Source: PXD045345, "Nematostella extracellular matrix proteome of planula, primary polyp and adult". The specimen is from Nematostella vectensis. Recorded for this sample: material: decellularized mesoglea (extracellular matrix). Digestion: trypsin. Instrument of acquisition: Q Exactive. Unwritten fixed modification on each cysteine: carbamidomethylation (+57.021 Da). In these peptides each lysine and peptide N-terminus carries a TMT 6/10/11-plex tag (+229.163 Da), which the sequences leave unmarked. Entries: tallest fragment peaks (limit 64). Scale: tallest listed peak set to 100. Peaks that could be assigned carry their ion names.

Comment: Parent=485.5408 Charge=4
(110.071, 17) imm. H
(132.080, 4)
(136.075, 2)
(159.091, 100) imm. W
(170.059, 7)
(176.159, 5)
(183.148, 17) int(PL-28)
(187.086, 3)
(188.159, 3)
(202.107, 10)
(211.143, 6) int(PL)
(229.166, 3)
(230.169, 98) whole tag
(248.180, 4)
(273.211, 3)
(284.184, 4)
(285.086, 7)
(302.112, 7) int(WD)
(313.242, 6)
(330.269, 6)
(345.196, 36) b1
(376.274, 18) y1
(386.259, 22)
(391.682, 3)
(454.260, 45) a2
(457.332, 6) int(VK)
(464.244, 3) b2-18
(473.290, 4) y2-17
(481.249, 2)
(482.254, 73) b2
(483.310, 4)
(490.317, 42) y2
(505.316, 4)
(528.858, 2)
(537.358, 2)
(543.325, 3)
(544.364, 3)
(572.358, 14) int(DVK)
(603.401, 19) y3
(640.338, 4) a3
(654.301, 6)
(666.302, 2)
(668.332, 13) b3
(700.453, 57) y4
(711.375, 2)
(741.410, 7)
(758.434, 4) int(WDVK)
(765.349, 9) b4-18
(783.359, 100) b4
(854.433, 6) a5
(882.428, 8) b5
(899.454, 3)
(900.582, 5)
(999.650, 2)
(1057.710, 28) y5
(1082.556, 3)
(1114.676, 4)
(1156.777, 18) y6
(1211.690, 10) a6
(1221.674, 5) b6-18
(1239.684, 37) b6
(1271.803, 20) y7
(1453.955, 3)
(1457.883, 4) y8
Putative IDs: {"DHWDVKPLNK": "99%"}
Precursor mass error: +2.3 ppm | Protein match: Aspartyl aminopeptidase (NEMVEDRAFT_v1g238321, A7RHL4) | Residues: 48-57 | Taxon: Nematostella vectensis | Precursor neutral mass: 1938.134 Da | Order taken from the database: none